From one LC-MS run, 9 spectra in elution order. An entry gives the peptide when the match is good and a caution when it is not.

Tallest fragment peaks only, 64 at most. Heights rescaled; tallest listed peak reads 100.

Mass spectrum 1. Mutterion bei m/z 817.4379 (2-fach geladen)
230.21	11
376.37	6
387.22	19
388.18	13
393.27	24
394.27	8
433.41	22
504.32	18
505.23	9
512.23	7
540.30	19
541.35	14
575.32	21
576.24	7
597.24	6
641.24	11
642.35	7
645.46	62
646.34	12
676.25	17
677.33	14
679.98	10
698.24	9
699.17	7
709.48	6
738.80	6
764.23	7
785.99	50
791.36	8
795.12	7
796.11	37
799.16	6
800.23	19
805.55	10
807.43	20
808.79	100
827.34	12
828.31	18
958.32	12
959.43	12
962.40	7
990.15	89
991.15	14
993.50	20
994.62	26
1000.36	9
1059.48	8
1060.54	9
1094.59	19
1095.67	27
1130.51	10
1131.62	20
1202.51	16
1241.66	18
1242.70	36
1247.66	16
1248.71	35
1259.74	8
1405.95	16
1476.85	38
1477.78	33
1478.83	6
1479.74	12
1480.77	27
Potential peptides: {"(+229.16)-YFTGQ(+0.98)MTAAGK(+229.16)": "confident"}
Chemical formula: C68[13C]8H118N14[15N]2O21S; Precursor error: +1.5 ppm; Share of listed intensity explained: 31%; Bond coverage: 10 of 10; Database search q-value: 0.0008; Protein: NAD(P) transhydrogenase, mitochondrial (PAPYR_8461, B0F474); Precursor neutral mass: 1632.861 Da
Identified fragments: 376.37 y1, 393.27 b1, 394.27 b1 isotope, 433.41 y2, 504.32 y3, 512.23 a2, 540.30 b2, 575.32 y4, 576.24 y4 isotope, 641.24 b3, 698.24 b4, 807.43 y6, 808.79 prec-H2O++, 827.34 b5, 958.32 b6, 993.50 y8, 1059.48 b7, 1094.59 y9, 1130.51 b8, 1241.66 y10

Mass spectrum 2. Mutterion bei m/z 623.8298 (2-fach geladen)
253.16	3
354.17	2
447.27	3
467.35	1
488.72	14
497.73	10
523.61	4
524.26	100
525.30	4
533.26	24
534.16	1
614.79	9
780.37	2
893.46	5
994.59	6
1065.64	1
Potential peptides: {"(+229.16)-AYTSQLTAY": "probable"}
Chemical formula: C54[13C]4H88N11[15N]O18; Precursor error: +0.5 ppm; Share of listed intensity explained: 16%; Bond coverage: 4 of 8; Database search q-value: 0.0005; Protein: Tenascin (PAPYR_951, A0ABQ8UT77); Precursor neutral mass: 1245.645 Da
Identified fragments: 253.16 y2, 354.17 y3, 447.27 b2-NH3, 614.79 prec-H2O++, 780.37 b5, 893.46 b6, 994.59 b7, 1065.64 b8

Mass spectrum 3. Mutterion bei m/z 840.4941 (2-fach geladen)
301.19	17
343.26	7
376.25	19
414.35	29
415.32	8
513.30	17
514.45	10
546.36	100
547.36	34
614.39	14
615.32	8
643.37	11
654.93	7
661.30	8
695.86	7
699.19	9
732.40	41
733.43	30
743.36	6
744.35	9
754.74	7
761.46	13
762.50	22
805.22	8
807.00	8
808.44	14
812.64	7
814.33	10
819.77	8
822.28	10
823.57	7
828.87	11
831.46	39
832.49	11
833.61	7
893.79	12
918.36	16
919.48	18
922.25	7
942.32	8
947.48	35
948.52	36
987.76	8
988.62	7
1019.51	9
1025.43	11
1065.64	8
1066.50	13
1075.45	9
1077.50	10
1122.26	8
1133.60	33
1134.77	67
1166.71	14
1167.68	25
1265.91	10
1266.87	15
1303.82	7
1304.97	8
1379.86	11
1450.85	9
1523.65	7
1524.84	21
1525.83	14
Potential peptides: {"(+229.16)-AIVTFADADGLK(+229.16) at M+1": "confident"}
Chemical formula: C71[13C]8H129N15[15N]2O22; Share of listed intensity explained: 47%; Bond coverage: 9 of 11; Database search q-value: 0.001; Protein: RNA binding protein (PAPYR_1901, A0ABQ8UYD9); Precursor neutral mass: 1678.974 Da (M+1 peak)
Identified fragments: 301.19 b1, 376.25 y1, 414.35 b2, 415.32 b2 isotope, 513.30 b3, 546.36 y3, 547.36 y3 isotope, 614.39 b4, 643.37 y4-H2O, 661.30 y4, 732.40 y5, 743.36 b5-H2O, 761.46 b5, 831.46 prec-H2O++, 918.36 y7, 919.48 a7, 947.48 b7, 1065.64 y8, 1133.60 b9, 1166.71 y9, 1303.82 b11

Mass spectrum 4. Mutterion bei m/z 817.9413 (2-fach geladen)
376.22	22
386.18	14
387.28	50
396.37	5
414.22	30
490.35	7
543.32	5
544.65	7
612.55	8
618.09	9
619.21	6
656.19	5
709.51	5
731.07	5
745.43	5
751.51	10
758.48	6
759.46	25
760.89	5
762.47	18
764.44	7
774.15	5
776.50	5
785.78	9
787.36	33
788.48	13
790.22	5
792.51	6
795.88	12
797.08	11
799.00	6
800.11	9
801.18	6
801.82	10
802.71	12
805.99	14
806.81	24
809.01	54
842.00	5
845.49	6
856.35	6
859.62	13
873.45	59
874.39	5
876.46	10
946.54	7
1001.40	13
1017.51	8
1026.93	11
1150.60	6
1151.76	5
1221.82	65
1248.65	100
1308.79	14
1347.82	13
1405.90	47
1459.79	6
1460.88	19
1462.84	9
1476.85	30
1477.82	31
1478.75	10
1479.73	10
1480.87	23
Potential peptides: {"(+229.16)-PSPTFNPYDVLR": "confident"}
Chemical formula: C73[13C]4H116N17[15N]O21; Precursor error: +0.8 ppm; Share of listed intensity explained: 50%; Bond coverage: 8 of 11; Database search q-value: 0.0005; Protein: Uncharacterized protein (PAPYR_10869, A0ABQ8U4Z2); Precursor neutral mass: 1633.868 Da
Identified fragments: 386.18 a2, 387.28 y3, 396.37 b2-H2O, 414.22 b2, 612.55 b4, 745.43 y6-NH3, 759.46 b5, 762.47 y6, 809.01 prec-H2O++, 845.49 a6, 856.35 b6-NH3, 873.45 b6, 874.39 b6 isotope, 876.46 y7, 1221.82 y10, 1248.65 b9, 1308.79 y11, 1347.82 b10, 1460.88 b11

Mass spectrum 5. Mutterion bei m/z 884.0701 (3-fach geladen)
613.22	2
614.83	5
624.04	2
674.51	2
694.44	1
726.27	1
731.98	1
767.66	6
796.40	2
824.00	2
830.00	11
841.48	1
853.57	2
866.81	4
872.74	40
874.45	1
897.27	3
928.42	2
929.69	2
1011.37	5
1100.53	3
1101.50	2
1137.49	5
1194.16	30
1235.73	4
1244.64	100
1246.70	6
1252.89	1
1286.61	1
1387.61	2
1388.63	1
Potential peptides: {"(+229.16)-YYGVGC(+57.02)M(+15.99)SVTDAGDSDIDHLTQ at M+1": "likely"}
Precursor neutral mass: 2649.188 Da (M+1 peak)
Identified fragments: 1100.53 y10, 1101.50 y10 isotope, 1244.64 b9-H2O, 1286.61 y12, 1387.61 y13, 1388.63 y13 isotope

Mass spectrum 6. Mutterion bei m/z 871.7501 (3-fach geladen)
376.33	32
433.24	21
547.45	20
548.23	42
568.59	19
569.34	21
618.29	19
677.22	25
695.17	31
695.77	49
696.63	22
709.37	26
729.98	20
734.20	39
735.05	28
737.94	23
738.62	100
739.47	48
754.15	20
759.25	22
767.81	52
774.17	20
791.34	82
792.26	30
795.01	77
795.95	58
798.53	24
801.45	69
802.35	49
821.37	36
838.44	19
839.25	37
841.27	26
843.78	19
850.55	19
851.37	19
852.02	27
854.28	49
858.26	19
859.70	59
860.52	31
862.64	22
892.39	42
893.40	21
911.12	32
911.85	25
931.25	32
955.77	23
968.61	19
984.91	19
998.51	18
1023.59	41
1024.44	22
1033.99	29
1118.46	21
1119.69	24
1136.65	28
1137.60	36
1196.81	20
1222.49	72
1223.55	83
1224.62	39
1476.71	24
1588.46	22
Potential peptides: {"(+229.16)-C(+57.02)IEWDC(+57.02)EPGVIMTGGEDGK(+229.16) at M+2": "confident"}
Chemical formula: C105[13C]8H177N25[15N]2O37S3; Share of listed intensity explained: 38%; Bond coverage: 11 of 18; Precursor neutral mass: 2612.228 Da (M+2 peak)
Identified fragments: 376.33 y1, 433.24 y2, 548.23 y3, 568.59 y9++, 618.29 y10++, 677.22 y4, 695.77 y12++, 734.20 y5, 738.62 b10++, 791.34 y6, 792.26 y6 isotope, 795.01 b11++, 851.37 b12-H2O++, 892.39 y7, 893.40 y7 isotope, 911.12 b13++, 1023.59 b16-H2O++ or y8, 1118.46 b18++, 1136.65 y9, 1222.49 b7

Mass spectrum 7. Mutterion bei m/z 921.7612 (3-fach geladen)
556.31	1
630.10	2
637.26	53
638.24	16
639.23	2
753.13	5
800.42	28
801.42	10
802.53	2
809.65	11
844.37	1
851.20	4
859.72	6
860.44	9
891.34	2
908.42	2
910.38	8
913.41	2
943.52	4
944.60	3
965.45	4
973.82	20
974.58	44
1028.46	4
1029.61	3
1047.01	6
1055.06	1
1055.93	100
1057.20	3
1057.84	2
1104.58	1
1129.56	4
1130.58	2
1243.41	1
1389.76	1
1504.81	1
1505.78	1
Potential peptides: {"(+229.16)-YYSSNVGEEM(+15.99)DLTDLYPYDSR at M+1": "probable"}
Chemical formula: C118[13C]4H177N26[15N]O44S; Share of listed intensity explained: 37%; Bond coverage: 7 of 20; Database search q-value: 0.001; Protein: Ribosome biogenesis protein BOP1 (PAPYR_6258, A0ABQ8UIA5); Precursor neutral mass: 2762.262 Da (M+1 peak)
Identified fragments: 556.31 b2, 637.26 y5, 638.24 y5 isotope, 753.13 y12++, 800.42 y6, 801.42 y6 isotope, 910.38 y15++, 913.41 y7, 943.52 b6, 944.60 b6 isotope, 1028.46 y8, 1029.61 y8 isotope

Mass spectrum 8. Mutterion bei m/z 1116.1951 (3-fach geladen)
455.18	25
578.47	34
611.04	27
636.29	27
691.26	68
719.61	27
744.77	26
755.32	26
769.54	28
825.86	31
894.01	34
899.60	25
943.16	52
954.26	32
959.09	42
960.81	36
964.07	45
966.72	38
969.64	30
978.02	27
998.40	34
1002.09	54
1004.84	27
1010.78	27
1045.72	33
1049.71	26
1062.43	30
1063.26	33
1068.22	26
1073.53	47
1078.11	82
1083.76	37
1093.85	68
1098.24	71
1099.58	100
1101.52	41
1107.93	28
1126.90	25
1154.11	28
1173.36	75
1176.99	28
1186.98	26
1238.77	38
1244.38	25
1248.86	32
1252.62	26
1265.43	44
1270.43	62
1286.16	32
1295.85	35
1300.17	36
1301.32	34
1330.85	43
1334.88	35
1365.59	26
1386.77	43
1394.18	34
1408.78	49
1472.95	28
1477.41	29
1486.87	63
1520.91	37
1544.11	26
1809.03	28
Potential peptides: {"(+229.16)-EC(+57.02)PEPC(+57.02)HIEGVQC(+57.02)LANDFAAMQALVTR at M+1": "probable"}
Chemical formula: C138[13C]4H226N39[15N]O45S4; Share of listed intensity explained: 12%; Bond coverage: 7 of 26; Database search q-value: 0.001; Protein: Narbonolide/10-deoxymethynolide synthase PikA1 (PAPYR_8948, A0ABQ8U9J5); Precursor neutral mass: 3345.563 Da (M+1 peak)
Identified fragments: 769.54 b11++, 960.81 y9, 1062.43 b16++, 1107.93 y10, 1252.62 b8 or y22++, 1365.59 y24++, 1394.18 b22++, 1477.41 b24-H2O++, 1520.91 y14, 1809.03 y16

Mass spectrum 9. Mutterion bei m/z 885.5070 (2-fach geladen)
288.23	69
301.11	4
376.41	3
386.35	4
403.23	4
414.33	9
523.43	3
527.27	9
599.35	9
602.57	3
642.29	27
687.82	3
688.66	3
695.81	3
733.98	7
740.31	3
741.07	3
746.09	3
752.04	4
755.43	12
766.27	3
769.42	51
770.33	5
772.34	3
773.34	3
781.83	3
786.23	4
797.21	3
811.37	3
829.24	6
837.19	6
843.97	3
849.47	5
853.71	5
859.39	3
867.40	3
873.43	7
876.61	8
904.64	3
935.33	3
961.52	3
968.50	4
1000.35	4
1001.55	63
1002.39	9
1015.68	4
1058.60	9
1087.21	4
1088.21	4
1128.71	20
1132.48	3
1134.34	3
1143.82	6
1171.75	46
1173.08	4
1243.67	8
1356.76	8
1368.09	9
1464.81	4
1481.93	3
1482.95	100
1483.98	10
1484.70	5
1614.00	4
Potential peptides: {"(+229.16)-ALLDIMDGLPVN(+0.98)IR": "possible", "(+229.16)-AILDIMDGLPVN(+0.98)IR": "possible"}
Precursor neutral mass: 1768.999 Da
Identified fragments, taking the likeliest candidate: 288.23 y2, 301.11 b1, 403.23 y3, 414.33 b2, 527.27 b3, 599.35 y5, 642.29 b4, 755.43 b5, 769.42 y7, 770.33 y7 isotope, 867.40 y8-NH3, 876.61 prec-H2O++, 1001.55 b7, 1002.39 b7 isotope, 1015.68 y9, 1058.60 b8, 1128.71 y10, 1171.75 b9, 1243.67 y11, 1356.76 y12, 1368.09 b11, 1464.81 b12-H2O, 1482.95 b12, 1483.98 b12 isotope

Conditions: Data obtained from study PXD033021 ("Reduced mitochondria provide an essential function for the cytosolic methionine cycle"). The sample under study is from Paratrimastix pyriformis. Recorded for this sample: material: cells; tmt channels: differential centrifugation subcellular fractions (LOPIT). Proteolysis was carried out with trypsin. Precursors were fragmented using CID; instrument: Orbitrap Fusion. The fragment scans are low resolution (about ±0.5 m/z).